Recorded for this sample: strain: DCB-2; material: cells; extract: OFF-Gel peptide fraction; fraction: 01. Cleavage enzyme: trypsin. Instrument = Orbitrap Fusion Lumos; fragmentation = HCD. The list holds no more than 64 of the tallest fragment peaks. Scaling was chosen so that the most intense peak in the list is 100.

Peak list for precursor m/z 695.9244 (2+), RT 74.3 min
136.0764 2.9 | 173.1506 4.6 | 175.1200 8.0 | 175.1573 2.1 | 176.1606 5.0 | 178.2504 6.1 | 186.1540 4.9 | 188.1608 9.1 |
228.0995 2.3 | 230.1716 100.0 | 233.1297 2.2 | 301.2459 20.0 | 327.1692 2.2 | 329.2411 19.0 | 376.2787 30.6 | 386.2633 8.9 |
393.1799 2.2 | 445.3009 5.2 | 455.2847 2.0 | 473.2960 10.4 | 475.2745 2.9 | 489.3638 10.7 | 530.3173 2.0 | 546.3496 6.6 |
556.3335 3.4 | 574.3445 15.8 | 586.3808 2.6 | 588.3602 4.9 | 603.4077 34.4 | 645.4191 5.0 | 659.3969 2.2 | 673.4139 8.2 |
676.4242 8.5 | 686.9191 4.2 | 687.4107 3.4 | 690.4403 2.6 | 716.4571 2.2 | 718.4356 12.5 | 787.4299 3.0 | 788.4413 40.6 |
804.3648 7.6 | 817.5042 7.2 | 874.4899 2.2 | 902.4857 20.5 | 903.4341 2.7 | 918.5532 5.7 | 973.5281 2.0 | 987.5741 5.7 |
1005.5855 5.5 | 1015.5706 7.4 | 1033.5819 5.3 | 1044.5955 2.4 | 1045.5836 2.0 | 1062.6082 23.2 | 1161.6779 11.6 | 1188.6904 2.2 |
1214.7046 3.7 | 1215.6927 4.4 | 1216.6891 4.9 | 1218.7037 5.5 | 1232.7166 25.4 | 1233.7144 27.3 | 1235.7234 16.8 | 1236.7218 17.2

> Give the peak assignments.
- 376.2787: y1
- 489.3638: y2
- 603.4077: y3
- 718.4356: y4
- 817.5042: y5
- 918.5532: y6
- 1005.5855: y7
- 1062.6082: y8
- 329.2411: b1
- 386.2633: b2
- 473.2960: b3
- 574.3445: b4
- 673.4139: b5
- 788.4413: b6
- 902.4857: b7
- 1015.5706: b8
- 586.3808: y3-NH3
- 987.5741: y7-H2O
- 1044.5955: y8-H2O
- 1045.5836: y8-NH3
- 455.2847: b3-H2O
- 556.3335: b4-H2O
- 301.2459: a1
- 445.3009: a3
- 546.3496: a4
- 645.4191: a5
- 874.4899: a7
- 686.9191: p-H2O++
- 687.4107: p-NH3++
- 230.1716: whole tag

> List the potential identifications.
(tmt)-VGSTVDNLK(tmt), 99%

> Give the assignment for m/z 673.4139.
The ion b5 gives the peak at m/z 673.4139; it corresponds to the first 5 residues (VGSTV), charge 1+.

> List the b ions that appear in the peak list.
b1, b2, b3, b4, b5, b6, b7 and b8.